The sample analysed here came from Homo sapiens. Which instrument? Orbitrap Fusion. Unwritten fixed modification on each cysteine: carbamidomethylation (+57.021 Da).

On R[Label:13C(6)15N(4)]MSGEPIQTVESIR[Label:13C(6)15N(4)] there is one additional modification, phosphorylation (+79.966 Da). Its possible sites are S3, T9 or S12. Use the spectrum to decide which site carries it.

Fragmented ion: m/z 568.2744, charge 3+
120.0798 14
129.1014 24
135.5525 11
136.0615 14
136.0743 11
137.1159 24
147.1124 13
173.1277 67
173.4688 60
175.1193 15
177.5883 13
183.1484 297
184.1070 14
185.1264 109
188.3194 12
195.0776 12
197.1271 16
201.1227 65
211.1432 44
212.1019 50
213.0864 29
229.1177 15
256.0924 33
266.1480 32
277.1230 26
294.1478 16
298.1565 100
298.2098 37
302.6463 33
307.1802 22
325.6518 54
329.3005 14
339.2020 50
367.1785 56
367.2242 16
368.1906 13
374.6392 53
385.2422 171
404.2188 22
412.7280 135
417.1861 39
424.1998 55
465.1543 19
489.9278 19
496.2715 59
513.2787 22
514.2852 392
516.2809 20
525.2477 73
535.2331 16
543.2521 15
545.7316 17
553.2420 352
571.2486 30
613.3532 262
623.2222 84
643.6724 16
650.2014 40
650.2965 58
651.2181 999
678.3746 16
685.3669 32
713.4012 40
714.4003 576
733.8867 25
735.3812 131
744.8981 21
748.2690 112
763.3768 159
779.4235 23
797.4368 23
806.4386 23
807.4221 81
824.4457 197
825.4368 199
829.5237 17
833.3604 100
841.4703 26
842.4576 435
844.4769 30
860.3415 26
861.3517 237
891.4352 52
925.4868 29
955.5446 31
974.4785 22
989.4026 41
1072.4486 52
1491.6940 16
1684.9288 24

b5 at 651.2181, y6 at 714.4003 and y7 at 842.4576 can be explained by S3 but not by T9. Compatible with b5 at 651.2181, y6 at 714.4003 and y7 at 842.4576: S3. Not compatible: S12. Site: S3. Peptide: R[Label:13C(6)15N(4)]MS[Phospho]GEPIQTVESIR[Label:13C(6)15N(4)].

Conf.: 0.99
Interpreted peaks:
173.1277: int TV-CO
183.1484: int PI-CO
185.1264: y1
201.1227: int TV
211.1432: int PI
229.1177: int VE
277.1230: b5-H3PO4++
298.1565: b2
298.2098: y2
307.1802: y5++
325.6518: b6-H3PO4++
339.2020: int PIQ
367.1785: b3-H3PO4
374.6392: b6++
385.2422: y3
412.7280: y7-H2O++
424.1998: b4-H3PO4
465.1543: b3
496.2715: y4-H2O
514.2852: y4
545.7316: b9++
553.2420: b5-H3PO4
613.3532: y5
623.2222: a5
650.2965: b6-H3PO4
651.2181: b5
714.4003: y6
748.2690: b6
763.3768: b7-H3PO4
824.4457: y7-H2O
825.4368: y7-NH3
833.3604: a7
842.4576: y7
861.3517: b7
891.4352: b8-H3PO4
955.5446: y8
1072.4486: b9-H2O